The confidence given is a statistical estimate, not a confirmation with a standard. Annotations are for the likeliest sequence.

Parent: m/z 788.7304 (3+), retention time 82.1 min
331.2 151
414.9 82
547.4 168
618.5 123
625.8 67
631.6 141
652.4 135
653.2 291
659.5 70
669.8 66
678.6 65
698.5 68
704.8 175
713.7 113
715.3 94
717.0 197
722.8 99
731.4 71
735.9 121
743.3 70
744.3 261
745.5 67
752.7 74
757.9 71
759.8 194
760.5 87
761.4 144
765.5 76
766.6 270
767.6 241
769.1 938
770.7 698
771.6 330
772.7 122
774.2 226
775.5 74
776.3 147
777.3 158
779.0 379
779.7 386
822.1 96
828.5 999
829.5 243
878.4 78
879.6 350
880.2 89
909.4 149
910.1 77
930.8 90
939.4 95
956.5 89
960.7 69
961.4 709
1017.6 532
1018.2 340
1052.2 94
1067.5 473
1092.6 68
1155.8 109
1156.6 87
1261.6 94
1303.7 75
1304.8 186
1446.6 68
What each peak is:
y5	547.4
y6	618.5
y7	731.4
y8	828.5
y8^2	414.9
y9	956.5
y14^2	744.3
y15^2	822.1
y16^2	879.6
y17^2	961.4
y18^2	1017.6
y19^2	1067.5
b3	331.2
b7	878.4
b11	1261.6
b11^2	631.6
b12^2	704.8
b13^2	769.1
b16^2	909.4
b19^2	1052.2
y9-NH3	939.4
y8 M+1	829.5
Likeliest peptide: C[Carbamidomethyl]AVLYDRPASQFQPLAGDISR (0.99)
Modified residues: carbamidomethylation on C1; Chemical formula: C103H162N30O32S; Intensity explained: 49%; Backbone bonds with an ion: 13 of 20; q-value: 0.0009; Source protein: Chitobiosyldiphosphodolichol beta-mannosyltransferase (ALG1, P16661); Protein positions: 221-241; Species: Saccharomyces cerevisiae; Order not shown by the fragments: C1-A2, P8-Q11, G17-I19, S20-R21

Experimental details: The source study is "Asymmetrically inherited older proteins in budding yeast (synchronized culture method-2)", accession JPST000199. The origin of the sample is Saccharomyces cerevisiae. Experimental condition: run type: fraction series; material: mother cells; time: one synchronized cell cycle from virgin G1 cells; fraction: 8. Protease used: trypsin. Data were collected on LTQ Orbitrap. Fragment tolerance: 0.5 m/z.